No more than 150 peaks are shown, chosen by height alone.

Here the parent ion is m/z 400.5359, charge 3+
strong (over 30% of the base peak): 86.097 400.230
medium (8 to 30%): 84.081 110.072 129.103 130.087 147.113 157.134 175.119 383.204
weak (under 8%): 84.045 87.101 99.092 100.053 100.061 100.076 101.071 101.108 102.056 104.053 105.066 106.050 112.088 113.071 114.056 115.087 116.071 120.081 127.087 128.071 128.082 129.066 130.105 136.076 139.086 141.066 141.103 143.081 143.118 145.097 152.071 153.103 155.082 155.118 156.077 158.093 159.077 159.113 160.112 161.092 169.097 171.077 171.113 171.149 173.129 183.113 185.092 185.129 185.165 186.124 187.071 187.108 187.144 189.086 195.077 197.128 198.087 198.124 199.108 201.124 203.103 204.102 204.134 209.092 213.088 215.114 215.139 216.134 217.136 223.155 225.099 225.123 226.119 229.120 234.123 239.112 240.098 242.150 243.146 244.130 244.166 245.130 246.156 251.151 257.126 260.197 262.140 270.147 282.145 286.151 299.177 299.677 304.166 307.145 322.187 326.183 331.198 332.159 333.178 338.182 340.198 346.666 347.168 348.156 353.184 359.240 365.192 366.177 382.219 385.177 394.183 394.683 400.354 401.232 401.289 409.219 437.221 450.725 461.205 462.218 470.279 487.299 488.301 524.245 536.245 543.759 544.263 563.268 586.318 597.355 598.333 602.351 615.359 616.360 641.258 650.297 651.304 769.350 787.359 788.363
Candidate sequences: {"LDALHSTEADK": "99%"}
Modified residues: none | Cleavages seen: 10 of 10 | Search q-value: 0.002 | Organism: Caenorhabditis elegans | Precursor neutral mass: 1198.586 Da | Residues whose order the peaks leave open: none
Peak identities: 147.113 y(1) | 262.140 y(2) | 333.178 y(3) | 462.218 y(4) | 563.268 y(5) | 650.297 y(6) | 787.359 y(7) | 394.183 y(7)^2 | 450.725 y(8)^2 | 543.759 y(10)^2 | 229.120 b(2) | 129.103 y(1)-18 | 130.087 y(1)-17 | 244.130 y(2)-18 | 769.350 y(7)-18 | 385.177 y(7)-18^2 | 282.145 b(3)-18 | 201.124 a(2) | 322.187 ALH internal | 338.182 LHS internal | 409.219 ALHS internal | 84.045 E-18 immonium | 84.081 K-17 immonium | 86.097 L/I immonium | 101.108 K immonium | 102.056 E immonium | 110.072 H immonium | 87.101 L/I immonium M+1 | 130.105 y(1)-18 M+1 | 394.683 y(7)^2 M+1 | 544.263 y(10)^2 M+1 | 651.304 y(6) M+1 | 788.363 y(7) M+1

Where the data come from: The study covers Caenorhabditis elegans and Homo sapiens. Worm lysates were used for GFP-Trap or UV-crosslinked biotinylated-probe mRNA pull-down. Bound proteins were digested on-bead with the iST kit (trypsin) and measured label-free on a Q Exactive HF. The digestion used trypsin. Instrument and fragmentation method: Q Exactive HF, HCD.